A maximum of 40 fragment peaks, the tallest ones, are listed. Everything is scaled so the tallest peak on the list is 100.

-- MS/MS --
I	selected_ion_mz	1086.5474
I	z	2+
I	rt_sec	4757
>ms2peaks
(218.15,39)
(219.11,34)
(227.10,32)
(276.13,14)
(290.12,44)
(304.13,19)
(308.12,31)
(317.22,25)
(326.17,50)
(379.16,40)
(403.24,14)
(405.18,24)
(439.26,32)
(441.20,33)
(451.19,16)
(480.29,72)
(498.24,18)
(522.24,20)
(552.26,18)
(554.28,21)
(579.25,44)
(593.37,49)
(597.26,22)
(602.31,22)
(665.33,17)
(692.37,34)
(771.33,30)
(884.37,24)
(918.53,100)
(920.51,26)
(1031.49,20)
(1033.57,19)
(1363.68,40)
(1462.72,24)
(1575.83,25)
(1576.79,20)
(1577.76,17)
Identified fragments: 218.15 (y2), 317.22 (y3), 480.29 (y4), 593.37 (y5), 918.53 (y8), 1033.57 (y9), 1363.68 (y12), 1462.72 (y13), 1575.83 (y14), 308.12 (b3), 379.16 (b4), 597.26 (b6), 290.12 (b3-H2O), 579.25 (b6-H2O), 219.11 (internal AF), 227.10 (internal PE), 326.17 (internal PEV), 403.24 (internal AFAL), 439.26 (internal PEVI), 441.20 (internal DPEV)
Rank 1: GSYAFALVDSQDPEVIYVAK - confident, 99%
Elemental formula: C100H150N22O32
Monoisotopic mass: 2171.0787 Da
Share of listed intensity explained: 68%
Backbone bonds with an ion: 11 of 19
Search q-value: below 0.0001
Protein's organism: Streptococcus pneumoniae
Order not fixed by the main ion series: G1-Y3, F5-A6, D9-Q11, P13-V15, A19-K20

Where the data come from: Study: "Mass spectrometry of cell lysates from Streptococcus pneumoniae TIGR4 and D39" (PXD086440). The study's record names Streptococcus pneumoniae TIGR4 and Streptococcus pneumoniae D39. Sample conditions: strain: TIGR4; genotype: wild type; material: cell lysate; extract: size-exclusion fractions 4-5, >10 kDa, SDS-PAGE band. Proteins were digested with trypsin. The peptides were measured on Q Exactive HF.